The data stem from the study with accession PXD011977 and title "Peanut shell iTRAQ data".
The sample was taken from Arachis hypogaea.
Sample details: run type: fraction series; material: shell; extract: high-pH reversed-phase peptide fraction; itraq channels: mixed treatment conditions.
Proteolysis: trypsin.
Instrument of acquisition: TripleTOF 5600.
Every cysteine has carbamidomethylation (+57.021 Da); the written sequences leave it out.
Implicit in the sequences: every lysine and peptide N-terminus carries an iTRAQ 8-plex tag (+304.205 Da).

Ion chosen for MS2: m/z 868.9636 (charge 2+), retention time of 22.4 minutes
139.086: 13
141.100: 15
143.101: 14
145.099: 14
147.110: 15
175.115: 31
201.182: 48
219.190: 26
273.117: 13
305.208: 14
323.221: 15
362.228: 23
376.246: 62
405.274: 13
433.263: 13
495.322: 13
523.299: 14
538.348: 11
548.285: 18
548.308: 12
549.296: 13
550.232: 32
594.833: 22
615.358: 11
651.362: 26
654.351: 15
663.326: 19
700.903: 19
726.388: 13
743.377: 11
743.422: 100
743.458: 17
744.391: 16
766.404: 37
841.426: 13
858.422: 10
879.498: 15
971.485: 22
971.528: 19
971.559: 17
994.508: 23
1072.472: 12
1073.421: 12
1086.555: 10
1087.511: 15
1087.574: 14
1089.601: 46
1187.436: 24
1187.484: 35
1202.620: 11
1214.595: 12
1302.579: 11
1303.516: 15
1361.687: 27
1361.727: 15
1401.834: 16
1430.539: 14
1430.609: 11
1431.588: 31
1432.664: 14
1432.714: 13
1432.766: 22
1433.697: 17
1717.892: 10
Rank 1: AFQDLN[+0.9840]QGNIVGR
Probability: 0.99
Not ruled out: none close
Modifications: deamidation on N6 | Intensity explained: 28% | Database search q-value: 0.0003 | Order taken from the database: G8-R13
Labelled peaks: {"615.358": "y6", "743.422": "y7 +Q", "971.528": "y9 +LN[+0.9840]", "1086.555": "y10 +D", "1214.595": "y11 +Q", "1361.687": "y12 +F", "376.246": "b1 +A", "766.404": "b4 +FQD", "879.498": "b5 +L", "994.508": "b6 +N[+0.9840]", "726.388": "y7-17", "841.426": "y8-17", "495.322": "a2"}